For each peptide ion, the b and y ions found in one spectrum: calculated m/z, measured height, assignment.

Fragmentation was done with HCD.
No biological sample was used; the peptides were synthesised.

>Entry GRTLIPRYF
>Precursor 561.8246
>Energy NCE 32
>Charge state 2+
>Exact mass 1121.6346
# mz	abundance (%)	Ion
166.086	18	y1
214.130	24	b2
315.178	5	b3
329.150	17	y2
397.753	81	b7^2
428.262	10	b4
479.285	21	b8^2
533.314	9	y8^2
541.346	90	b5
582.303	100	y4
695.388	39	y5
808.472	34	y6
909.519	73	y7

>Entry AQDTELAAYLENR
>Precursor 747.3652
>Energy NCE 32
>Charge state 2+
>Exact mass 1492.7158
# mz	abundance (%)	Ion
175.119	10	y1
200.103	54	b2
289.162	29	y2
315.130	27	b3
416.178	11	b4
418.204	18	y3
531.289	30	y4
545.220	8	b5
658.304	4	b6
694.352	50	y5
711.847	1	y12^2
729.341	3	b7
765.389	76	y6
800.378	2	b8
836.426	100	y7
949.510	69	y8
963.442	1	b9
1078.553	30	y9
1179.600	26	y10
1294.627	56	y11

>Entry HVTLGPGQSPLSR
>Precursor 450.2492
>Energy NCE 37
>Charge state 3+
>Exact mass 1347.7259
# mz	abundance (%)	Ion
175.119	27	y1
236.648	26	y4^2
237.135	57	b2
262.151	19	y2
280.164	7	y5^2
303.174	2	b6^2
331.685	5	b7^2
338.182	18	b3
375.235	27	y3
451.266	7	b4
472.288	88	y4
508.288	100	b5
559.320	65	y5
662.362	9	b7
687.378	16	y6
744.400	24	y7
790.421	3	b8
841.453	1	y8

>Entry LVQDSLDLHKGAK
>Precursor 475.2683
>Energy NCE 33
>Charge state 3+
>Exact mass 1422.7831
# mz	abundance (%)	Ion
147.113	65	y1
213.160	88	b2
218.150	15	y2
270.666	11	y5^2
275.171	78	y3
327.208	46	y6^2
384.722	37	y7^2
403.266	64	y4
441.264	24	y8^2
456.245	10	b4
484.780	89	y9^2
540.325	82	y5
542.293	82	y10^2
606.323	98	y11^2
653.409	76	y6
655.857	76	y12^2
656.361	43	b6
768.436	100	y7
881.520	27	y8
968.552	48	y9
1083.579	56	y10

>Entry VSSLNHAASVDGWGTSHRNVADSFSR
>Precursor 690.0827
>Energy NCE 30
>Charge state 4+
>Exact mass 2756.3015
# mz	abundance (%)	Ion
175.119	4	y1
187.108	16	b2
274.140	1	b3
355.185	1	b7^2
390.704	1	b8^2
396.867	1	y10^3
409.219	1	y3
425.878	1	y11^3
434.220	2	b9^2
459.560	2	y12^3
478.568	6	y13^3
496.251	23	y4
501.267	1	b5
526.268	5	y9^2
540.594	7	y14^3
541.267	7	b11^2
559.601	12	y15^3
569.778	1	b12^2
594.797	7	y10^2
597.943	9	y16^3
611.278	7	y5
630.966	3	y17^3
638.313	17	y11^2
638.326	17	b6
659.649	2	b19^3
659.977	4	y18^3
662.818	3	b13^2
682.315	11	y6
683.656	3	y19^3
688.837	18	y12^2
691.328	4	b14^2
692.672	2	b20^3
707.335	1	y20^3
709.363	8	b7
716.351	4	b21^3
717.348	100	y13^2
753.021	8	y21^3
780.400	11	b8
781.384	5	y7
785.368	3	b16^2
791.036	8	y22^3
810.387	17	y14^2
828.730	4	y23^3
838.898	40	y15^2
857.741	30	y24^3
867.432	14	b9
886.752	38	y25^3
895.427	6	y8
896.411	41	y16^2
945.946	5	y17^2
966.500	5	b10
989.462	8	y18^2
1024.980	12	y19^2
1060.499	10	y20^2
1081.527	6	b11
1129.028	1	y21^2
1138.549	12	b12
1186.050	1	y22^2

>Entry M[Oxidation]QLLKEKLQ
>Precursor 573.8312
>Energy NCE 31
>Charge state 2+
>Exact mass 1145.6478
# mz	abundance (%)	Ion
147.076	100	y1
260.160	40	y2
276.101	94	b2
388.255	25	y3
389.185	94	b3
436.284	5	y7^2
444.255	6	b7^2
500.797	34	b8^2
502.269	17	b4
517.298	37	y4
630.364	7	b5
645.393	66	y5
758.477	71	y6
871.561	72	y7
887.502	15	b7
999.620	6	y8
1000.586	29	b8

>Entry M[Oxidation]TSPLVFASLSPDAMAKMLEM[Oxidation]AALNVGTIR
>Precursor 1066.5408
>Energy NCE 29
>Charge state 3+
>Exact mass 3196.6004
# mz	abundance (%)	Ion
175.119	23	y1
249.090	96	b2
336.122	26	b3
446.272	20	y4
546.259	26	b5
645.328	34	b6
659.383	17	y6
772.468	17	y7
792.396	13	b7
843.505	30	y8
863.433	14	b8
914.542	20	y9
1024.521	59	y19^2
1068.036	28	y20^2
1069.023	25	b20^2
1124.578	26	y21^2
1168.095	33	y22^2
1203.613	42	y23^2
1277.147	100	y24^2
1326.682	34	y25^2
1431.750	46	y27^2

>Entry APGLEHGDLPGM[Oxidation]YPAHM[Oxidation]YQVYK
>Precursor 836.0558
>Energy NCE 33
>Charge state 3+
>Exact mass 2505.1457
# mz	abundance (%)	Ion
147.113	80	y1
169.097	30	b2
226.119	45	b3
310.176	100	y2
339.203	19	b4
409.245	15	y3
468.245	24	b5
492.734	17	y7^2
522.759	34	b11^2
537.303	12	y4
576.779	58	y9^2
596.277	31	b12^2
605.304	29	b6
658.311	12	y10^2
662.326	13	b7
677.808	10	b13^2
700.366	16	y5
726.335	7	b14^2
760.339	8	y12^2
777.353	60	b8
808.865	20	y13^2
830.383	23	b16^2
865.407	11	y14^2
890.437	81	b9
903.901	9	b17^2
951.432	7	y16^2
984.461	18	y7
1019.961	11	y17^2
1044.511	35	b11
1049.462	17	b19^2
1055.498	14	y8
1098.996	11	b20^2
1152.551	39	y9
1191.546	19	b12
1354.610	11	b13